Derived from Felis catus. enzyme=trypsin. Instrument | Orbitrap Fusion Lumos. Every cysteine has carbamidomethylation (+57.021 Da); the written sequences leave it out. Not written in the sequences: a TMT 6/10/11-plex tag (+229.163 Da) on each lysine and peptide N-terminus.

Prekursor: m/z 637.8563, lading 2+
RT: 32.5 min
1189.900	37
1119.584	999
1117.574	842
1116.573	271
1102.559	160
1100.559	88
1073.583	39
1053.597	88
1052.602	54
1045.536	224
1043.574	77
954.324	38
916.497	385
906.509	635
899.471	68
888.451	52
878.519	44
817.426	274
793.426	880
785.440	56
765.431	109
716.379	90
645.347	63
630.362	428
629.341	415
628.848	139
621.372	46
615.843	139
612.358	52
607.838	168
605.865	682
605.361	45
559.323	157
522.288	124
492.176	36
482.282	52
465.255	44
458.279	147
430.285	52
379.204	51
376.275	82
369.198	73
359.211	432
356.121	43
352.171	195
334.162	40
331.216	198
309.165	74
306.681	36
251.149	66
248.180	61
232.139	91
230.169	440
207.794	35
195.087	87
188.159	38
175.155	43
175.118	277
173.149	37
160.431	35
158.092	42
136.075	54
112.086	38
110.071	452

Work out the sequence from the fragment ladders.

The precursor's neutral mass is 1273.698 Da, given m/z 637.8563 and charge 2+.

From a start of water plus a proton (19.018), the y ions read from the C-terminal end:
y1 175.118: +156.100 = R
y2 232.139: +57.021 = G
y3 369.198: +137.059 = H
y4 482.282: +113.084 = L/I
y5 645.347: +163.065 = Y
y6 716.379: +71.032 = A
y7 817.426: +101.047 = T
y8 916.497: +99.071 = V
From the final y ion to the full peptide (MH+): 358.21 = E with the terminal +229.16

The b ladder begins at 1.007 (a proton) and is read from the N-terminus:
b1 359.211: +358.204 = E with the terminal +229.16
b2 458.279: +99.068 = V
b3 559.323: +101.044 = T
b4 630.362: +71.039 = A
b5 793.426: +163.064 = Y
b6 906.509: +113.083 = L/I
b7 1043.574: +137.065 = H
Whole peptide (MH+, less water) minus the last b ion: 213.12 = a mass that would fit G + R, or N + V

EVTAYLHGR, calculated mass 1273.698 Da, is the peptide that was matched. Telling L from I takes more than these masses.

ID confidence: very high
What each peak is: y1 175.12, y2 232.14, y3 369.20, y4 482.28, y5 645.35, y6 716.38, y7 817.43, y8 916.50, b1 359.21, b2 458.28, b3 559.32, b4 630.36, b5 793.43, b6 906.51, b7 1043.57, b7 2+ 522.29, y1-NH3 158.09, y3-NH3 352.17, y4-NH3 465.26, y8-NH3 899.47, b4-H2O 612.36, a1 331.22, a2 430.29, a5 765.43, a6 878.52, prec-H2O 2+ 628.85, prec-NH3 2+ 629.34, internal HG 195.09, internal LH 251.15, imm. H 110.07, imm. R-NH3 112.09, imm. Y 136.08, whole tag 230.17